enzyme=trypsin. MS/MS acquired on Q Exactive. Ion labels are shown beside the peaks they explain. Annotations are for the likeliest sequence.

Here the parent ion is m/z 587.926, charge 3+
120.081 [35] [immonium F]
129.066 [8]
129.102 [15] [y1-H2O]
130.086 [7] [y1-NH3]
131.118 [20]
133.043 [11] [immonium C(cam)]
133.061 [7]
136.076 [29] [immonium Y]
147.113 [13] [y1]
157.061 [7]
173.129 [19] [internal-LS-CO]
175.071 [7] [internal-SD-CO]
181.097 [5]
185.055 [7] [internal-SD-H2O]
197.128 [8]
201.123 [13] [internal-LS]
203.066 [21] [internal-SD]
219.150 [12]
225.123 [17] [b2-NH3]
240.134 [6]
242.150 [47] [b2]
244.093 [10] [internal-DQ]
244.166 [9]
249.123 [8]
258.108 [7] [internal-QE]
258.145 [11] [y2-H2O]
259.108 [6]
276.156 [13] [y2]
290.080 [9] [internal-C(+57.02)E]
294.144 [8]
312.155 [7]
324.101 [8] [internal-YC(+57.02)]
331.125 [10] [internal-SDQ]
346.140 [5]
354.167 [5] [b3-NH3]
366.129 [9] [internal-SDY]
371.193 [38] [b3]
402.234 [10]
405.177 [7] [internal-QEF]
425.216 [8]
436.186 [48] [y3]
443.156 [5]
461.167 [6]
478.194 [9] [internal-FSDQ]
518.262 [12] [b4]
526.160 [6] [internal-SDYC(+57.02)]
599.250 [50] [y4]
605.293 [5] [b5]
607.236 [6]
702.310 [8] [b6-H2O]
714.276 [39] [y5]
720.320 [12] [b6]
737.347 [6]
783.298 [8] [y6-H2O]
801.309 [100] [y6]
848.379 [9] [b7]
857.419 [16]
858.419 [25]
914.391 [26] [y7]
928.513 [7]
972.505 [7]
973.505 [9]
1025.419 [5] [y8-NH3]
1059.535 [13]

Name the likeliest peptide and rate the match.
LQEFSDQLSDYC(+57.02)EK
Confidence: very strong, 99%
Lower-ranked matches: none

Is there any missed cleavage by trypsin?
No, none.

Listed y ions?
y1, y2, y3, y4, y5, y6 and y7.

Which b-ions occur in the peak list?
b2, b3, b4, b5, b6 and b7.

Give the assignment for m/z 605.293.
m/z: 605.293 | Ion: b5 | Description: the first 5 residues (LQEFS), charge 1+